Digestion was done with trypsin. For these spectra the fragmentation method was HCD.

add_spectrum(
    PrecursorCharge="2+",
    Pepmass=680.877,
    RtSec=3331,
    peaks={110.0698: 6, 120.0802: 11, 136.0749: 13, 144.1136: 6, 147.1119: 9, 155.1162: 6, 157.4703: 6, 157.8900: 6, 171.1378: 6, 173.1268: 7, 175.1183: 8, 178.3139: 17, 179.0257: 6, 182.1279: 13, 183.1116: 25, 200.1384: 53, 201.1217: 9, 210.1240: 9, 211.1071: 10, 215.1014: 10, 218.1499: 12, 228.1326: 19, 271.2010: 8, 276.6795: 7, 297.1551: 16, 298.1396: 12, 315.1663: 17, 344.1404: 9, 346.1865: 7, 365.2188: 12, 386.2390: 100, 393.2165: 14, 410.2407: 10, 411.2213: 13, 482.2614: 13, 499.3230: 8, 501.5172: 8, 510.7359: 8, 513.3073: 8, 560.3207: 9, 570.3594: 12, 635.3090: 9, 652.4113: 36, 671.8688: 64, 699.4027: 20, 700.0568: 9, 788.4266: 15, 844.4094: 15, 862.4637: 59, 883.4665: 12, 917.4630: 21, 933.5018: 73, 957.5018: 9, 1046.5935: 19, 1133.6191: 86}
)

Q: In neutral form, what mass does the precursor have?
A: Evaluating 2 × (m/z − 1.00728) gives 1359.739 Da.

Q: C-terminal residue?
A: K, that is, lysine.

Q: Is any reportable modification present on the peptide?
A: No modifications to list.

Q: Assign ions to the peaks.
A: 147.1119 -> y1 +K | 218.1499 -> y2 +A | 386.2390 -> y4 +PA | 499.3230 -> y5 +L | 570.3594 -> y6 +A | 699.4027 -> y7 +E | 862.4637 -> y8 +Y | 933.5018 -> y9 +A | 1046.5935 -> y10 +I | 1133.6191 -> y11 +S | 228.1326 -> b2 +QV | 315.1663 -> b3 +S | 201.1217 -> y2-NH3 | 210.1240 -> b2-H2O | 211.1071 -> b2-NH3 | 297.1551 -> b3-H2O | 298.1396 -> b3-NH3 | 410.2407 -> b4-H2O | 411.2213 -> b4-NH3 | 482.2614 -> b5-NH3 | 957.5018 -> b9-H2O | 200.1384 -> a2 | 671.8688 -> precursor-H2O 2+ | 136.0749 -> imm(Y)

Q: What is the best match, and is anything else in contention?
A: {"QVSIAYEALPAAK": "99%"}

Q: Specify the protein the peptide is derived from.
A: Trafficking protein particle complex subunit 10, TRAPPC10-domain containing protein (AAT19DRAFT_9906, A0A2T0A1C4, Rhodotorula toruloides), residues 4 to 16; number of other genes with the same peptide: 1.

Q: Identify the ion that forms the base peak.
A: That's y4 at m/z 386.2390, in other words the last 4 residues (PAAK), charge 1+.

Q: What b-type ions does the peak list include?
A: b2 and b3.

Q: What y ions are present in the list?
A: y1, y2, y4, y5, y6, y7, y8, y9, y10 and y11.